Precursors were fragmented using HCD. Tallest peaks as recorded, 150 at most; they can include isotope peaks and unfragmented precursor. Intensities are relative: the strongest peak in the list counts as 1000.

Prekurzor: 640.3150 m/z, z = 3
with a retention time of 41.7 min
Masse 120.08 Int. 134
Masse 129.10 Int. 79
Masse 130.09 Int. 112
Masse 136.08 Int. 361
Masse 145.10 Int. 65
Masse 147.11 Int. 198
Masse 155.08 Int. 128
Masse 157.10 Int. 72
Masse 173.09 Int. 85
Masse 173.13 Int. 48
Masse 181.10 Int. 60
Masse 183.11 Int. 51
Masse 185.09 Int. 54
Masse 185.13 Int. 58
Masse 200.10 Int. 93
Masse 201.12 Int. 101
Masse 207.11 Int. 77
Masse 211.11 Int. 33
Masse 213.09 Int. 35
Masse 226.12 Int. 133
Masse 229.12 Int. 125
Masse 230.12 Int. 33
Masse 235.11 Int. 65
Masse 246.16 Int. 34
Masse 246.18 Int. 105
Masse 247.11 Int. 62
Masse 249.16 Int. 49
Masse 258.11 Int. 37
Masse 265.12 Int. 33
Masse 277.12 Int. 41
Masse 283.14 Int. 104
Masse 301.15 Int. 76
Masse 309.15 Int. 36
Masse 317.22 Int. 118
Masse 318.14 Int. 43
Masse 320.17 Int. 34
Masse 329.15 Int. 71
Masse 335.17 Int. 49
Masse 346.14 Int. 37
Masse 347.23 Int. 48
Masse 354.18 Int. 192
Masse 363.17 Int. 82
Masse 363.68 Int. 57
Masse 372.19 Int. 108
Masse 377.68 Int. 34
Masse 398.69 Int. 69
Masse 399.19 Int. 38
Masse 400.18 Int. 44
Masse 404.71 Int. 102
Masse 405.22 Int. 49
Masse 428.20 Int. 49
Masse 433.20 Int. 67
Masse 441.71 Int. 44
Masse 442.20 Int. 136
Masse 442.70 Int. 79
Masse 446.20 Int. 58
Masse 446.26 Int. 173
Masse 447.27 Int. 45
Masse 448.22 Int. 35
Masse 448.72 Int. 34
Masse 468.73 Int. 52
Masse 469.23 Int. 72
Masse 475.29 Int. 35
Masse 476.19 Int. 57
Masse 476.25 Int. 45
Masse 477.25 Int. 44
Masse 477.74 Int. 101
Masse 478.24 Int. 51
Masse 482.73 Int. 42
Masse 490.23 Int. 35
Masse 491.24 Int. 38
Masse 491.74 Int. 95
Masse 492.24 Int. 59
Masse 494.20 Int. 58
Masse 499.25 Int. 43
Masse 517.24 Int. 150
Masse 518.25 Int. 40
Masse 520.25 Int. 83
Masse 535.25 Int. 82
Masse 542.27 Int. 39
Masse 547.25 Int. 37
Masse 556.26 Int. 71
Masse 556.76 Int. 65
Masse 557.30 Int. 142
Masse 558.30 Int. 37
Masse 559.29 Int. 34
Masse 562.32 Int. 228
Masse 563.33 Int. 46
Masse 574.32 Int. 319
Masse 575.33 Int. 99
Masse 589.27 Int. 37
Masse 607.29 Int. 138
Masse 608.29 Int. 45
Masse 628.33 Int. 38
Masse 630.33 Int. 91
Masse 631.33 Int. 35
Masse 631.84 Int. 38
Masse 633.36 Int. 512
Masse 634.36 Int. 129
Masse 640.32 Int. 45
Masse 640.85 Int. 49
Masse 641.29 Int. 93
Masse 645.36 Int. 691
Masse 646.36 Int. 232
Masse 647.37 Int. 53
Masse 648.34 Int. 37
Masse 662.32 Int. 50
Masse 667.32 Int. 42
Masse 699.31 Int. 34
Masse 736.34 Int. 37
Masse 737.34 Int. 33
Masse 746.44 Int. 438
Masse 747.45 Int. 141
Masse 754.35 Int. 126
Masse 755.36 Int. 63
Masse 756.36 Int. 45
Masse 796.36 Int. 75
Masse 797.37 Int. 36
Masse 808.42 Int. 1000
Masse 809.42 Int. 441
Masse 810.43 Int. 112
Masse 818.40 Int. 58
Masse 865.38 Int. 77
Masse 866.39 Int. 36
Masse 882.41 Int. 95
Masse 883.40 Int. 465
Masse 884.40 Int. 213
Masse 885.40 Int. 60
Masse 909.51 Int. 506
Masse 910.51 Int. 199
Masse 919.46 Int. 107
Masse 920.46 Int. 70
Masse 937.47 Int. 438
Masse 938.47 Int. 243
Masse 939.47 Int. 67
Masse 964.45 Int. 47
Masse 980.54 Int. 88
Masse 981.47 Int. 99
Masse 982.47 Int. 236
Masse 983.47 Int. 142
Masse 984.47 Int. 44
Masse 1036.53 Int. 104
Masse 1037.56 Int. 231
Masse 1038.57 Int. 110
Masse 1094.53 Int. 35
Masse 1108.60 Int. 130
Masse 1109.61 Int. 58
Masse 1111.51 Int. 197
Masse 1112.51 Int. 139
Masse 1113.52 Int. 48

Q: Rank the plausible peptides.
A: SPDGHLFQ[Deamidated]VEYAQEAVK (prob. 99%)

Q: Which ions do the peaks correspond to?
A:
* 808.42 = y7
* 645.36 = y6
* 883.40 = b8
* 809.42 = y7+i
* 937.47 = y8
* 136.08 = Imm-Y
* 574.32 = y5
* 938.47 = y8+i
* 982.47 = b9
* 646.36 = y6+i
* 884.40 = b8+i
* 147.11 = y1
* 1111.51 = b10
* 446.26 = y4
* 983.47 = b9+i
* 557.30 = y5-17
* 1112.51 = b10+i
* 607.29 = b6
* 442.20 = b8(2+)
* 120.08 = Imm-F
* 754.35 = b7
* 229.12 = int(Q[Deamidated]V)
* 317.22 = y3
* 130.09 = y1-17
* 810.43 = y7+2i
* 919.46 = y8-18
* 246.18 = y2
* 1036.53 = y9
* 404.71 = y7(2+)
* 201.12 = int(Q[Deamidated]V-28)
* 575.33 = y5+i
* 491.74 = b9(2+)
* 200.10 = int(AQ)
* 520.25 = int(PDGHL)
* 363.17 = int(YAQ)
* 442.70 = b8(2+)+i
* 129.10 = y1-18
* 865.38 = b8-18
* 207.11 = int(YA-28)
* 157.10 = a2
* 469.23 = y8(2+)
* 329.15 = int(AQE)
* 556.26 = b10(2+)
* 920.46 = y8-18+i
* 939.47 = y8+2i
* 433.20 = b8-18(2+)
* 556.76 = b10(2+)+i
* 235.11 = int(YA)
* 755.36 = b7+i
* 885.40 = b8+2i
* 494.20 = b5
* 476.19 = b5-18
* 185.09 = b2
* 647.37 = y6+2i
* 405.22 = y7(2+)+i
* 1113.52 = b10+2i
* 964.45 = b9-18
* 608.29 = b6+i
* 447.27 = y4+i
* 756.36 = b7+2i
* 984.47 = b9+2i
* 400.18 = int(AQEA)
* 482.73 = b9-18(2+)
* 667.32 = int(PDGHLF)
* 277.12 = int(FQ[Deamidated])
* 628.33 = y6-17
* 258.11 = int(QE)
* 547.25 = b10-18(2+)
* 558.30 = y5-17+i
* 589.27 = b6-18
* 736.34 = b7-18
* 866.39 = b8-18+i
* 213.09 = int(PD)
* 377.68 = b7(2+)

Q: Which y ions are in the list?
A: y1, y2, y3, y4, y5, y6, y7, y8 and y9.

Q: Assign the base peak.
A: The peak at m/z 808.42 is the ion y7, which here means the last 7 residues (YAQEAVK), charge 1+.

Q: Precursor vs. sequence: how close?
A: Since the calculated m/z is 640.3109, the error works out to +6.4 ppm.